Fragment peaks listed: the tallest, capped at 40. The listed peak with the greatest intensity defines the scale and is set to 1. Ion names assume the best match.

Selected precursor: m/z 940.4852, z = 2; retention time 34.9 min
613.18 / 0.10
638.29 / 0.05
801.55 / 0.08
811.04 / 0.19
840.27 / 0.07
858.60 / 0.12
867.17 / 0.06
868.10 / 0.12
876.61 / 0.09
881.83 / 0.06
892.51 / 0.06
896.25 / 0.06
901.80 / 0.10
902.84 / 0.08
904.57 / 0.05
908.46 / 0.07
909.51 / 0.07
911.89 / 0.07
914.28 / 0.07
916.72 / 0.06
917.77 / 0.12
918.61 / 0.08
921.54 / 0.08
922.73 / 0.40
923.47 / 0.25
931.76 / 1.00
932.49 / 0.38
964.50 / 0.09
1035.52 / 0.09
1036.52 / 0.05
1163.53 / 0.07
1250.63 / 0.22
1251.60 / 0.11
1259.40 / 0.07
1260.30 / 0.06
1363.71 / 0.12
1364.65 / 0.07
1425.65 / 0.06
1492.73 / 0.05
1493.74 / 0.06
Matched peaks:
  638.29 y5
  801.55 y6
  964.50 y7
  1035.52 y8
  1163.53 y9
  1250.63 y10
  1363.71 y11
  1492.73 y12
  811.04 y13++
  876.61 y14++
  1425.65 b12-NH3
  858.60 b14-H2O++
  931.76 precursor-H2O++
  1036.52 y8 isotope
  1251.60 y10 isotope
  1364.65 y11 isotope
Likeliest peptide: QMKEISQAYYTVYKK, probability 0.99
PTMs: none
Chemical formula: C86H134N20O25S
Theoretical neutral mass: 1878.9550 Da
Intensity explained: 49%
Bond coverage: 10 of 14
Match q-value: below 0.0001
Precursor neutral mass: 1878.956 Da
Residues whose order the peaks leave open: T11-K15

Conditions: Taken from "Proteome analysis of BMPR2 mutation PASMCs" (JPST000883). The sample derives from Mus musculus. Sample details: material: pulmonary artery smooth muscle cells; genotype: BMPR2 mutant, PERK conditional knockout; treatment: hypoxia. enzyme=trypsin. Spectra from Orbitrap Fusion ETD. The fragment scans are low resolution (about ±0.5 m/z).